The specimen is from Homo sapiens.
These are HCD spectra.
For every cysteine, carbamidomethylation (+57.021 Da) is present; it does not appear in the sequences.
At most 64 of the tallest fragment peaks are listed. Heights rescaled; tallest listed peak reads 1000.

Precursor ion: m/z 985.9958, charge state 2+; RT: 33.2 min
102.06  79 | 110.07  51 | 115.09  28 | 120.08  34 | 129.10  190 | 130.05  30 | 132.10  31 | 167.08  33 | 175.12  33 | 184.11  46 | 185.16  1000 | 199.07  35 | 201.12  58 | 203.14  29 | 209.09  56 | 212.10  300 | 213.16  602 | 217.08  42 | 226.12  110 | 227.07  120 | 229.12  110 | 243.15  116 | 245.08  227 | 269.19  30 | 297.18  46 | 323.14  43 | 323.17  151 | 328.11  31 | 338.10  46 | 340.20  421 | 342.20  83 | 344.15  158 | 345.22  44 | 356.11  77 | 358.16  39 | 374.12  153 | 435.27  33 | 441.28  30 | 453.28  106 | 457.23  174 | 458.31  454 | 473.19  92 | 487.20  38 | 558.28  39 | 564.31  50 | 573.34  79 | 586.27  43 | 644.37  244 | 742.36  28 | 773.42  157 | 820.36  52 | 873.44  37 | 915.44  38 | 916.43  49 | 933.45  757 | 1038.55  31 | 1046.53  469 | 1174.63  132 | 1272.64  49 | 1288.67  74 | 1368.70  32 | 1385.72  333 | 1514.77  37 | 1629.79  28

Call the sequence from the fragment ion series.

Given a precursor m/z of 985.9958 and a charge of 2+, the neutral mass equals 1969.977 Da.

y ions, from the C-terminus, starting at water plus a proton (19.018):
y1 132.10: +113.08 = L/I
y2 203.14: +71.04 = A
y4 458.31: +255.17 = a mass that would fit R + V
y5 573.34: +115.03 = D
y6 644.37: +71.03 = A
y7 773.42: +129.05 = E
y8 933.45: +160.03 = C(+57.02)
y9 1046.53: +113.08 = L/I
y10 1174.63: +128.10 = K
y11 1288.67: +114.04 = N
y12 1385.72: +97.05 = P
y13 1514.77: +129.05 = E
y14 1629.79: +115.02 = D
MH+ minus the last y ion: 341.19 = a stretch of undetermined residues

b-ion series, N-terminus onward, starting at 1.007 (a proton):
b2 213.16: +212.15 = a mass that would fit L/I + V
b3 342.20: +129.04 = E
b4 457.23: +115.03 = D
b5 586.27: +129.04 = E
b ion 1038.55: +452.28 = a stretch of undetermined residues

From these steps alone: [212.15]EDEPNKLCEAD[255.17]AL. Any L could be I.

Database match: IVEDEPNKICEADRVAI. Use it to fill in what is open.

IV accounts for the 212.15 gap (calc. 212.152).
RV accounts for the 255.17 gap (calc. 255.170).
Whole peptide: calculated 1969.978 Da, measured 1969.977.

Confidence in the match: 0.99
Peak labels: 132.10 -> y1, 203.14 -> y2, 458.31 -> y4, 573.34 -> y5, 644.37 -> y6, 773.42 -> y7, 933.45 -> y8, 1046.53 -> y9, 1174.63 -> y10, 1288.67 -> y11, 1385.72 -> y12, 1514.77 -> y13, 1629.79 -> y14, 213.16 -> b2, 342.20 -> b3, 457.23 -> b4, 586.27 -> b5, 1038.55 -> b9, 441.28 -> y4-NH3, 915.44 -> y8-H2O, 916.43 -> y8-NH3, 1368.70 -> y12-NH3, 185.16 -> a2, 558.28 -> a5, 184.11 -> internal PN-CO, 201.12 -> internal VE-CO, 212.10 -> internal PN, 217.08 -> internal ED-CO, 227.07 -> internal ED-H2O, 229.12 -> internal VE, 243.15 -> internal NK, 245.08 -> internal ED, 340.20 -> internal PNK, 344.15 -> internal VED, 356.11 -> internal EDE-H2O, 374.12 -> internal EDE, 453.28 -> internal PNKI, 473.19 -> internal VEDE, 742.36 -> internal PNKICE, 102.06 -> immonium E